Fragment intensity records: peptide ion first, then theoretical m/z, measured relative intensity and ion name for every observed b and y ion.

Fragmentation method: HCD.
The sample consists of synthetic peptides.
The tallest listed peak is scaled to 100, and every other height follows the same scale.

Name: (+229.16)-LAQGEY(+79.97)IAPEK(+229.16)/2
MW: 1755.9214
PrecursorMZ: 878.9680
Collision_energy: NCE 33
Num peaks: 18
343.2543 58 b1
376.2757 52 y1
414.2914 51 b2
505.3183 4 y2
542.3500 44 b3
599.3714 12 b4
602.3711 100 y3
673.4082 39 y4
728.4140 19 b5
786.4922 12 y5
971.4437 13 b6
1029.5220 6 y6
1084.5277 14 b7
1155.5648 23 b8
1158.5646 2 y7
1215.5859 15 y8
1381.6602 4 b10
1414.6816 8 y10

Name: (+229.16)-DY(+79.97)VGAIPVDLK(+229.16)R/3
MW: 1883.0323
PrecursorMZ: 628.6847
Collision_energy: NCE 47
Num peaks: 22
175.1190 100 y1
266.6920 5 y2 2+
323.2341 73 y3 2+
345.1971 77 b1
380.7476 6 y4 2+
430.2818 1 y5 2+
478.8082 27 y6 2+
532.3768 3 y2
535.3502 3 y7 2+
570.8687 1 y8 2+
588.2268 42 b2
599.3795 2 y9 2+
645.4609 23 y3
687.2952 19 b3
744.3167 65 b4
760.4879 5 y4
815.3538 43 b5
859.5563 3 y5
928.4379 8 b6
956.6090 23 y6
1140.7302 2 y8
1197.7517 5 y9

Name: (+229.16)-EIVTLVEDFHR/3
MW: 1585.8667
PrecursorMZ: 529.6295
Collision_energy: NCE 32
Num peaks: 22
175.1190 13 y1
230.1268 4 y3 2+
287.6403 4 y4 2+
312.1779 8 y2
352.1616 7 y5 2+
359.2128 7 b1
401.6957 16 y6 2+
458.2378 5 y7 2+
459.2463 28 y3
472.2969 33 b2
508.7616 3 y8 2+
571.3653 41 b3
574.2732 40 y4
672.4130 83 b4
703.3158 100 y5
785.4970 55 b5
802.3842 62 y6
884.5654 7 b6
915.4683 15 y7
1016.5160 9 y8
1128.6350 3 b8
1275.7034 1 b9

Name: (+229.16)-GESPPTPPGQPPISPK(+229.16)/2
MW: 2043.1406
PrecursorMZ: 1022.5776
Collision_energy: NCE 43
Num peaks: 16
287.1917 17 b1
376.2757 32 y1
416.2343 55 b2
473.3285 100 y2
503.2663 64 b3
560.3605 40 y3
600.3190 13 b4
623.8715 6 y10 2+
673.4446 5 y4
771.4481 5 y13 2+
798.4195 33 b6
867.5501 59 y6
1049.5465 6 b9
1149.6830 6 y9
1177.6051 5 b10
1246.7357 5 y10